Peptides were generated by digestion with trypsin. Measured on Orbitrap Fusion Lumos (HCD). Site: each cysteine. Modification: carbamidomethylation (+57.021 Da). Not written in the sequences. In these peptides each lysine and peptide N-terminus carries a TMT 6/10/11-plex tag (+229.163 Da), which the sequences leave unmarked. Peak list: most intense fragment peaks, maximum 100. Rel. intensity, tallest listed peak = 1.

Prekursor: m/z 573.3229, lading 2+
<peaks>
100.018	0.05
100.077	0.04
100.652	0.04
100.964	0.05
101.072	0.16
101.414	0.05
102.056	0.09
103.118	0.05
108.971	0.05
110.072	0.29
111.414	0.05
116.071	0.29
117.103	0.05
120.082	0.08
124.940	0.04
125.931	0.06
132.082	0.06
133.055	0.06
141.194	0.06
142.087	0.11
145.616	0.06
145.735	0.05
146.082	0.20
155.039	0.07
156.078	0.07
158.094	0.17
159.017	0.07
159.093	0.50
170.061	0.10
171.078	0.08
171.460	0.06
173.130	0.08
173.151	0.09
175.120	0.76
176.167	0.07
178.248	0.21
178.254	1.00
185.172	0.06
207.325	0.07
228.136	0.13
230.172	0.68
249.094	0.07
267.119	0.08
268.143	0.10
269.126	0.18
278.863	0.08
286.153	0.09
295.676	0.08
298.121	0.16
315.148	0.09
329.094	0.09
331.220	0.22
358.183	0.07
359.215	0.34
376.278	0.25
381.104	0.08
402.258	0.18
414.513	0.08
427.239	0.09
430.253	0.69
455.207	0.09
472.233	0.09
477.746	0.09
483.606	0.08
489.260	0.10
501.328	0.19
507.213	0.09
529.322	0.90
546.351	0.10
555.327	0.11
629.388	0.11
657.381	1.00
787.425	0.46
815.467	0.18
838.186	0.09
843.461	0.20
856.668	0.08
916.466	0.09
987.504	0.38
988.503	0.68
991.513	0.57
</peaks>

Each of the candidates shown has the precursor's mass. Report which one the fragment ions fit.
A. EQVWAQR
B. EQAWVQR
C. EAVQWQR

EAVQWQR, labeled C.

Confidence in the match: 90%
Explained peaks: immonium Q = 101.07; immonium E = 102.06; y1-17 = 158.09; immonium W = 159.09; y1 = 175.12; cleaved tag = 230.17; y2-17 = 286.15; a1 = 331.22; b1 = 359.22; a2 = 402.26; b2 = 430.25; y3-17 = 472.23; y3 = 489.26; a3 = 501.33; b3 = 529.32; a4 = 629.39; b4 = 657.38; y6 = 787.43; a5 = 815.47; b5 = 843.46